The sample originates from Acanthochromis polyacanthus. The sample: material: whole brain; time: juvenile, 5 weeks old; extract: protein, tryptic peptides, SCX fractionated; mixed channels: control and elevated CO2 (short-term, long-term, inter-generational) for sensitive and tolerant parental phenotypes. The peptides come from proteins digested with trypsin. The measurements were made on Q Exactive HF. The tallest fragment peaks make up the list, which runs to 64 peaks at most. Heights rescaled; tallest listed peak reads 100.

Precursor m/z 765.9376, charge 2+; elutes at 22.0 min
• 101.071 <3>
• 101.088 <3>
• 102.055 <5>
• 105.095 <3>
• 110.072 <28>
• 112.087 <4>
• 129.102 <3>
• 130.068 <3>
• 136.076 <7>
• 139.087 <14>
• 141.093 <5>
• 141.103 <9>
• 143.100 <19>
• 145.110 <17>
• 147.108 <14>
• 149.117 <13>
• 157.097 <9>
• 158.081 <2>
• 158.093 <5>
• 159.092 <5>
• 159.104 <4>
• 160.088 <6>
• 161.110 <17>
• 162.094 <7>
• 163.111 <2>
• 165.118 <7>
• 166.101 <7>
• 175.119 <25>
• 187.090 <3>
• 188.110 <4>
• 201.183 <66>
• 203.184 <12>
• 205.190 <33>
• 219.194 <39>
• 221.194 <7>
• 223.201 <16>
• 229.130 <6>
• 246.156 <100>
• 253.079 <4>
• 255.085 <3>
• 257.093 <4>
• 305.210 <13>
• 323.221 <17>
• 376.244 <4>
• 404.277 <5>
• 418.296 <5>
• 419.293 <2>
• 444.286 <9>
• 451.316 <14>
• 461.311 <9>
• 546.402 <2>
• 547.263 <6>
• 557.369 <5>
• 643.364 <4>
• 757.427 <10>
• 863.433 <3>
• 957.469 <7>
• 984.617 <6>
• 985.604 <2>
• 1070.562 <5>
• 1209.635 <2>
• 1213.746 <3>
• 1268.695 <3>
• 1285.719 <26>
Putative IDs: {"(+304.21)-RIPLAEWDAR": 0.99}
PTMs: an iTRAQ 8-plex tag on the N-terminus
Molecular formula: C62[13C]7H111N20[15N]O18
Calculated mass: 1529.8621 Da
Precursor mass error: -1.0 ppm
Bond coverage: 4 of 9
From protein: Mitochondrial-processing peptidase subunit beta (A0A3Q1EBC9)
Measured neutral mass: 1529.861 Da
Order not fixed by the main ion series: I2-E6, W7-D8
Ion assignments:
• 101.071 <3> (?)
• 101.088 <3> (?)
• 102.055 <5> (immonium E)
• 105.095 <3> (?)
• 110.072 <28> (?)
• 112.087 <4> (immonium R-NH3)
• 129.102 <3> (?)
• 130.068 <3> (?)
• 136.076 <7> (?)
• 139.087 <14> (?)
• 141.093 <5> (?)
• 141.103 <9> (?)
• 143.100 <19> (?)
• 145.110 <17> (?)
• 147.108 <14> (?)
• 149.117 <13> (?)
• 157.097 <9> (?)
• 158.081 <2> (?)
• 158.093 <5> (y1-NH3)
• 159.092 <5> (immonium W)
• 159.104 <4> (?)
• 160.088 <6> (?)
• 161.110 <17> (?)
• 162.094 <7> (?)
• 163.111 <2> (?)
• 165.118 <7> (?)
• 166.101 <7> (?)
• 175.119 <25> (y1)
• 187.090 <3> (?)
• 188.110 <4> (?)
• 201.183 <66> (?)
• 203.184 <12> (?)
• 205.190 <33> (?)
• 219.194 <39> (?)
• 221.194 <7> (?)
• 223.201 <16> (?)
• 229.130 <6> (y2-NH3)
• 246.156 <100> (y2)
• 253.079 <4> (?)
• 255.085 <3> (?)
• 257.093 <4> (?)
• 305.210 <13> (?)
• 323.221 <17> (?)
• 376.244 <4> (?)
• 404.277 <5> (?)
• 418.296 <5> (?)
• 419.293 <2> (?)
• 444.286 <9> (?)
• 451.316 <14> (?)
• 461.311 <9> (b1)
• 546.402 <2> (a2)
• 547.263 <6> (y4)
• 557.369 <5> (b2-NH3)
• 643.364 <4> (b8(2+))
• 757.427 <10> (p-NH3(2+))
• 863.433 <3> (?)
• 957.469 <7> (?)
• 984.617 <6> (b6)
• 985.604 <2> (?)
• 1070.562 <5> (y9)
• 1209.635 <2> (?)
• 1213.746 <3> (?)
• 1268.695 <3> (b8-NH3)
• 1285.719 <26> (b8)